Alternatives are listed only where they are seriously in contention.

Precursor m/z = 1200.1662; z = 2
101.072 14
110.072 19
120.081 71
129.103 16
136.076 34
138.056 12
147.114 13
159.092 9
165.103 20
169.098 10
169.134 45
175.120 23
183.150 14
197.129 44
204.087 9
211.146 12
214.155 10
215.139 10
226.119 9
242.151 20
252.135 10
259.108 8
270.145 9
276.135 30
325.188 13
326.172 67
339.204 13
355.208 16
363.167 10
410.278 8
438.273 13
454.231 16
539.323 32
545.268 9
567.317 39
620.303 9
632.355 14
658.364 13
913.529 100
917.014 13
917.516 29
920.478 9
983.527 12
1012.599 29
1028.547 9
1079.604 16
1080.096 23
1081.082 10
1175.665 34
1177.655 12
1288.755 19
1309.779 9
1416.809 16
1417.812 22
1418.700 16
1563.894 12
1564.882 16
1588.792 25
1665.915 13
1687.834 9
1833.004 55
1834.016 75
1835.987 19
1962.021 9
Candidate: AGLPVEPATFQLYVPALSALWR
Confidence: very strong, 99%
Competing matches: none
Modifications: none
Molecular formula: C115H175N27O29
Calculated mass: 2398.3049 Da
Mass error: +5.4 ppm
Share of listed intensity explained: 73%
Neutral mass: 2398.318 Da
Residues whose order the peaks leave open: A1-L3, P7-T9, P15-L17, S18-W21
Fragment assignments: 913.529 = y8, 1834.016 = y16 13C, 120.081 = immonium F, 326.172 = PVE internal, 1833.004 = y16, 169.134 = PV-CO internal, 197.129 = PV internal, 567.317 = b6, 136.076 = immonium Y, 1175.665 = y10, 539.323 = a6, 276.135 = FQ internal, 917.516 = y16++ 13C, 1012.599 = y9, 175.120 = y1, 1417.812 = y12 13C, 242.151 = b3, 1288.755 = y11, 1416.809 = y12, 1079.604 = y19++, 101.072 = a2, 183.150 = LP-CO internal, 632.355 = y5, 917.014 = y16++, 658.364 = PATFQL internal, 438.273 = b5, 339.204 = b4, 211.146 = LP internal, 1563.894 = y13, 983.527 = b10, 169.098 = PA internal, 214.155 = a3, 252.135 = PAT-H2O internal, 270.145 = PAT internal, 159.092 = immonium W, 410.278 = a5

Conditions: In terms of species, the sample is from Homo sapiens. Sample conditions: material: cells; extract: HLA class I bound peptides (immunoprecipitation); fraction: SCX fraction 3. For these spectra the fragmentation method was HCD.